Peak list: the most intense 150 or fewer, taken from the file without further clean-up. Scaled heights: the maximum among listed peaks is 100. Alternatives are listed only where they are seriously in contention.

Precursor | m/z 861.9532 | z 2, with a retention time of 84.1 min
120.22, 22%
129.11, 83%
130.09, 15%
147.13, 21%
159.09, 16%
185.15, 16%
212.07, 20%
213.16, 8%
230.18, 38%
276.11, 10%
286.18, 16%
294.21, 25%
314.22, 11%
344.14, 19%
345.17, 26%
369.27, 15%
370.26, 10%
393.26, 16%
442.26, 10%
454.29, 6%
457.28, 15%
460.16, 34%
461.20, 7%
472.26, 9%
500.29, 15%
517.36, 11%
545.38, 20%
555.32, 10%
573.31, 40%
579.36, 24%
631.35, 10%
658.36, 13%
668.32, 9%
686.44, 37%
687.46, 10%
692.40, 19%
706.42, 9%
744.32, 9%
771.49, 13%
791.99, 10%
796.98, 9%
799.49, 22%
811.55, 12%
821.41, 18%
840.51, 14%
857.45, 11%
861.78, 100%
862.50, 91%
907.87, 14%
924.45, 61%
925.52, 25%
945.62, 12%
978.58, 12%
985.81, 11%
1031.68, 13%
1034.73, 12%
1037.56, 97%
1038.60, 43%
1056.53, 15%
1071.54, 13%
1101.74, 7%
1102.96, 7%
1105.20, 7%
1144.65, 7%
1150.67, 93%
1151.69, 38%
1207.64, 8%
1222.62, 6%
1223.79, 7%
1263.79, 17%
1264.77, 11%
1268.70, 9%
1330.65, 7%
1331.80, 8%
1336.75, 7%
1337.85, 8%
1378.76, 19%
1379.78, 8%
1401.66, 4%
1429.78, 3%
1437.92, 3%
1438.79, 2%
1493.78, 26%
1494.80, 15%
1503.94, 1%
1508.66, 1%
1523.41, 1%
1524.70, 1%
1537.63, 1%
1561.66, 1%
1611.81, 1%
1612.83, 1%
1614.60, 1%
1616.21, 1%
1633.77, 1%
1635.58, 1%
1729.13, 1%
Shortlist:
  TKDDIIICEIGEVFK (0.99)
PTMs: none | Molecular formula: C77H127N17O25S | Calculated monoisotopic mass: 1721.8910 Da | Explained intensity: 63% | Cleavages seen: 13 of 14 | Protein: Sorting and assembly machinery component 50 homolog (Samm50, Q8BGH2) | Species: Mus musculus | Neutral mass: 1721.892 Da | Order taken from the database: G11-E12
Peak annotations: y1 = 147.13, y2 = 294.21, y3 = 393.26, y5 = 579.36, y6 = 692.40, y7 = 821.41, y8 = 924.45, y9 = 1037.56, y10 = 1150.67, y11 = 1263.79, y12 = 1378.76, y13 = 1493.78, y14++ = 811.55, b2 = 230.18, b3 = 345.17, b4 = 460.16, b5 = 573.31, b6 = 686.44, b7 = 799.49, b9 = 1031.68, b10 = 1144.65, b12 = 1330.65, b13 = 1429.78, y1-H2O = 129.11, y2-H2O = 276.11, b2-H2O = 212.07, b4-H2O = 442.26, b5-H2O = 555.32, b6-H2O = 668.32, a5 = 545.38, a6 = 658.36, a7 = 771.49, a13 = 1401.66, immonium F = 120.22, b4 13C = 461.20, b6 13C = 687.46, y8 13C = 925.52, y9 13C = 1038.60, y10 13C = 1151.69, y11 13C = 1264.77, y12 13C = 1379.78, y13 13C = 1494.80

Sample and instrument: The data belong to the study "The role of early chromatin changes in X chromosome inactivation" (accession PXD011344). The sample derives from Mus musculus. Recorded for this sample: strain: TX1072 female embryonic stem cell line or derived clone; material: embryonic stem cell nuclear extract; extract: anti-FLAG immunoprecipitation, on-bead digest. The digesting enzyme was trypsin. The fragmentation method was HCD, and the measurements were made on Orbitrap Fusion. Fragment masses are of low resolution, good to about 0.5 m/z.